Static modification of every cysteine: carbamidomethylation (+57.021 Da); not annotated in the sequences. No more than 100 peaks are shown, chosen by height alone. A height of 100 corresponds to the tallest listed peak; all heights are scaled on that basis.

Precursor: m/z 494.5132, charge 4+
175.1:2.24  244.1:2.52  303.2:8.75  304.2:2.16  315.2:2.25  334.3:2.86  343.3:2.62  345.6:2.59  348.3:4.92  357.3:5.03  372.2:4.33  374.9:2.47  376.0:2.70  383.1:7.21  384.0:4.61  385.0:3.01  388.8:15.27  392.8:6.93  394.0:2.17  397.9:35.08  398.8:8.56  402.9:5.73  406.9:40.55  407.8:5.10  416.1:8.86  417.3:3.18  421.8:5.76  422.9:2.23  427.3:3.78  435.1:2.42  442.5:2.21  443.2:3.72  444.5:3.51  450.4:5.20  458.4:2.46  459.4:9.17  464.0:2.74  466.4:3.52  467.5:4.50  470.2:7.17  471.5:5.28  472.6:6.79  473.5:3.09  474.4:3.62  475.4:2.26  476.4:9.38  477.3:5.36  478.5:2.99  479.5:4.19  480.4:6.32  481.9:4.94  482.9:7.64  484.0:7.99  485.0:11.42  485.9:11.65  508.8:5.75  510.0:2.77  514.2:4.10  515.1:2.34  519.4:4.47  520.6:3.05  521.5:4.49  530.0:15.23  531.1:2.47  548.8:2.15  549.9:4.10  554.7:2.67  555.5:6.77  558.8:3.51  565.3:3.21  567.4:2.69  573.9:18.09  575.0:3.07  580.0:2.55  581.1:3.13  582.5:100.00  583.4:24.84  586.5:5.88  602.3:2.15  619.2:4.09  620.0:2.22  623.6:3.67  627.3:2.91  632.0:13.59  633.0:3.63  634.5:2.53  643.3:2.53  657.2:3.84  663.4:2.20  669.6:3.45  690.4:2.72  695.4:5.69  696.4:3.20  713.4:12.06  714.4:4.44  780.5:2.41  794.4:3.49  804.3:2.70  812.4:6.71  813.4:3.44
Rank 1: EKLDNLVFVINCNLQR
Probability correct: 99%
Competing matches: none
Mods: only the fixed ones; Precursor error: -6.1 ppm; Neutral mass: 1974.024 Da; Order not shown by the fragments: E1-L6, F8-V9, N11-N13
Annotation: 175.1 = y1 | 303.2 = y2 | 416.1 = y3 | 804.3 = y6 | 459.4 = y7^2+ | 582.5 = y9^2+ | 632.0 = y10^2+ | 713.4 = b6 | 812.4 = b7 | 406.9 = b7^2+ | 397.9 = b7-H2O^2+ or y3-H2O | 530.0 = y4 or b9^2+ | 714.4 = b6 M+1 | 813.4 = b7 M+1

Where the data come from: Peptides were generated by digestion with trypsin. These spectra were measured on LTQ Orbitrap Velos. MS2 resolution: low (0.5 m/z tolerance).